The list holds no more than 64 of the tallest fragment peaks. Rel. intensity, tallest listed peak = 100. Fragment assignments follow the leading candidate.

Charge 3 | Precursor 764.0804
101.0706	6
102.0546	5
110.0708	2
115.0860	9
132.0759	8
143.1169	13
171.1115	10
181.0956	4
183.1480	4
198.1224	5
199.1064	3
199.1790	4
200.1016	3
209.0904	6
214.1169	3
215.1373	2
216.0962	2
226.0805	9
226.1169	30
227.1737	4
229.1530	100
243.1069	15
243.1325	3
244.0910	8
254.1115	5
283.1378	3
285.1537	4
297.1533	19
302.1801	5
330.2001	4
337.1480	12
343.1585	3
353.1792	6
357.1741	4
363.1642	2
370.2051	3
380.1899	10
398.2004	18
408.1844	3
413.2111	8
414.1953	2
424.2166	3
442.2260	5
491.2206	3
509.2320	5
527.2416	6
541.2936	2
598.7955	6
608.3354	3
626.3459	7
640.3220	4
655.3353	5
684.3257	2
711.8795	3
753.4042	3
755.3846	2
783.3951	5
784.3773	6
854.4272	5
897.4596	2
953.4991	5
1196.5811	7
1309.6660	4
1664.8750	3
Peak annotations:
229.1530: y2 +PI
330.2001: y3 +T
626.3459: y6 +PQA
755.3846: y7 +E
171.1115: b2 +AV
285.1537: b3 +N
413.2111: b4 +Q
684.3257: b7 +PSS
783.3951: b8 +V
854.4272: b9 +A
953.4991: b10 +V
1196.5811: b12 +NE
1309.6660: b13 +I
1664.8750: b16 +LIE
608.3354: y6-H2O
143.1169: a2
297.1533: internal PQA
343.1585: internal VNE
357.1741: internal NEI
398.2004: internal PQAT
414.1953: internal AVNE
442.2260: internal PSSVA
541.2936: internal PSSVAV
101.0706: Imm-Q
102.0546: Imm-E
Putative peptide: AVNQPSSVAVNEILIEPQATPI, 0.99
Modifications: none
Formula: C101H168N26O34
Calculated monoisotopic mass: 2289.2216 Da
Protein: Fatty acid synthase (Bm2014, A0A4E9F532)
Residues: 1217-1238
Organism: Brugia malayi
Peptide ends: one end was not made by the enzyme
Order not shown by the fragments: A1-V2, P5-S7, N11-E12, P17-A19, P21-I22

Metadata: Sampled organism(s): Brugia malayi. Recorded for this sample: material: whole worms; time: adult male; treatment: PNGase F deglycosylation in 18O water; extract: total tryptic peptides (no enrichment). Cleavage enzyme: trypsin. For these measurements the instrument was Q Exactive.